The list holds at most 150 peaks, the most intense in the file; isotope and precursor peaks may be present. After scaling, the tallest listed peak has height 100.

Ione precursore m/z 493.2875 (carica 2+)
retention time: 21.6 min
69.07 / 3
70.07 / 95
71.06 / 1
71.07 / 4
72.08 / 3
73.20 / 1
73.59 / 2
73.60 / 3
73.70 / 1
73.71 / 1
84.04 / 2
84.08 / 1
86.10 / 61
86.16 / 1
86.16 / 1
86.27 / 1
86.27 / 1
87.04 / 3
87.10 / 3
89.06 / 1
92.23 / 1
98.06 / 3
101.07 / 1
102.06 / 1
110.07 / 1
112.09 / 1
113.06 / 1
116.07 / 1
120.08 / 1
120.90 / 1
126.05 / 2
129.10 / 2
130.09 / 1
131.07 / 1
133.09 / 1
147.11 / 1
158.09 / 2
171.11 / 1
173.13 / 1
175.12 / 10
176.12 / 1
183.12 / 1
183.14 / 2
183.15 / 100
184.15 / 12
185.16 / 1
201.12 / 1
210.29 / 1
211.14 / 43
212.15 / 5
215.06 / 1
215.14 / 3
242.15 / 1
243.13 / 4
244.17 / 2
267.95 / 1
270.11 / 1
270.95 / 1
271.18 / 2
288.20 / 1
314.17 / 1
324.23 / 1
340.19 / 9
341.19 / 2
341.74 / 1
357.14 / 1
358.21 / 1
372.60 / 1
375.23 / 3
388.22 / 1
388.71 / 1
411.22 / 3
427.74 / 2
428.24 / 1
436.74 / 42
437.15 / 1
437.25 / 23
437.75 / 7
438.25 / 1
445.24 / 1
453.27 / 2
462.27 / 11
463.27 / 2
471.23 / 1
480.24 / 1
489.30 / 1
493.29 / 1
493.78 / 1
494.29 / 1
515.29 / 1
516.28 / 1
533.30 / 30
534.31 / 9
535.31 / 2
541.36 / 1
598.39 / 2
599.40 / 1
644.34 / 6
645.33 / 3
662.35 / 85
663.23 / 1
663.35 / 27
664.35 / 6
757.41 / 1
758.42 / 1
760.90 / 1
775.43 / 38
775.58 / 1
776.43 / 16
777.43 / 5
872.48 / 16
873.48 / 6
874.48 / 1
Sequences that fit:
  IPIEASSLR (secure)
Theoretical neutral mass: 984.5604 Da | Mass error: +0.1 ppm | Share of listed intensity explained: 91% | Backbone bonds with an ion: 8 of 8 | From protein: Hemolectin (Hml, Q9U5D0) | Neutral mass: 984.560 Da
Assigned peaks:
y1 +R	175.12
y2 +L	288.20
y3 +S	375.23
y4 +S	462.27
y5 +A	533.30
y6 +E	662.35
y7 +I	775.43
y7^2	388.22
y8 +P	872.48
y8^2	436.74
b2 +IP	211.14
b3 +I	324.23
b4 +E	453.27
y1-17	158.09
y2-17	271.18
y3-17	358.21
y4-17	445.24
y5-18	515.29
y5-17	516.28
y6-18	644.34
y8-18^2	427.74
a2	183.15
precursor^2	493.29
int SL-28	173.13
int SL	201.12
int IE-28	215.14
int IE	243.13
int IEA	314.17
int PIE	340.19
int PIEA	411.22
imm. P	70.07
imm. E-18	84.04
imm. L/I	86.10
imm. E	102.06
imm. R-17	112.09
imm. P isotope	71.07
y1 isotope	176.12
a2 isotope	184.15
a2 2nd isotope	185.16
b2 isotope	212.15
int PIE isotope	341.19
y8-18^2 isotope	428.24
y8^2 isotope	437.25
y8^2 2nd isotope	437.75
y8^2 3rd isotope	438.25
y4 isotope	463.27
precursor^2 isotope	493.78
precursor^2 2nd isotope	494.29
y5 isotope	534.31
y5 2nd isotope	535.31
y6 isotope	663.35
y6 2nd isotope	664.35
y7 isotope	776.43
y7 2nd isotope	777.43
y8 isotope	873.48
y8 2nd isotope	874.48

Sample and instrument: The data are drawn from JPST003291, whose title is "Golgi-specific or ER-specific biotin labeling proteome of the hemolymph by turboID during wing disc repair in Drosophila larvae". Species: Drosophila melanogaster. The study asks which fat body-derived humoral proteins, secreted through the Golgi, support wing imaginal disc repair in Drosophila larvae. Golgi-targeted (Mgat2-V5-TurboID), ER-targeted (BirA*G3-ER) or cytosolic (V5-TurboID) biotin ligases were expressed in the fat body. Biotinylated hemolymph proteins were profiled at 0 h and 6 h after genetic wing disc ablation, or without ablation, in three biological replicates. Sample conditions: material: larval hemolymph; genotype: fat body Mgat2-V5-TurboID (Golgi-targeted); treatment: wing disc ablation. Protein cleavage by trypsin. Note that the data were acquired on Q Exactive with HCD fragmentation.